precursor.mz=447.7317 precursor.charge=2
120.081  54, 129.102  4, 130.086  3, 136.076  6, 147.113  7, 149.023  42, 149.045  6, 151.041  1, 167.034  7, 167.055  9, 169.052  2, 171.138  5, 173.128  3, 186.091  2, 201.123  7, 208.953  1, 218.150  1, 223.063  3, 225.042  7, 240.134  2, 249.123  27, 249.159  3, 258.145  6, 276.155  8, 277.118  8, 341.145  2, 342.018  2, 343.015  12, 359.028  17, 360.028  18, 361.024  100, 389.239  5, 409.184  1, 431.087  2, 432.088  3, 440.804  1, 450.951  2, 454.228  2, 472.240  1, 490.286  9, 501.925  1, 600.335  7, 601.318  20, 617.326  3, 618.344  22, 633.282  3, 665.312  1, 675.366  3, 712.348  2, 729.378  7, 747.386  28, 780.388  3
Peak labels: imm F 120.081, y1-H2O 129.102, y1-NH3 130.086, y1 147.113, a2 249.123, y2-H2O 258.145, y2 276.155, b2 277.118, y3 389.239, int EQTI 472.240, y4 490.286, y5-H2O 600.335, y5-NH3 601.318, y5 618.344, y6-H2O 729.378, y6 747.386
Possible peptides:
1) FEQTIEK: 0.99
Modifications: none
Error: -0.7 ppm
Bonds covered: 6 of 6
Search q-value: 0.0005
Protein match: Protein TIC 214 (TIC214, P56785)
Residues: 535-541
Organism: Arabidopsis thaliana
Precursor neutral mass: 893.449 Da
Order not fixed by the main ion series: none

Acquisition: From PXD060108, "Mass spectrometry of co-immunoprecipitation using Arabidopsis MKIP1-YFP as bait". Sample source (organism): Arabidopsis thaliana. Sample details: strain: Col-0; extract: anti-YFP co-immunoprecipitate. Digested with trypsin. Acquisition was done on Q Exactive. Fragments with a clear isotope pattern were recalculated as singly charged ions.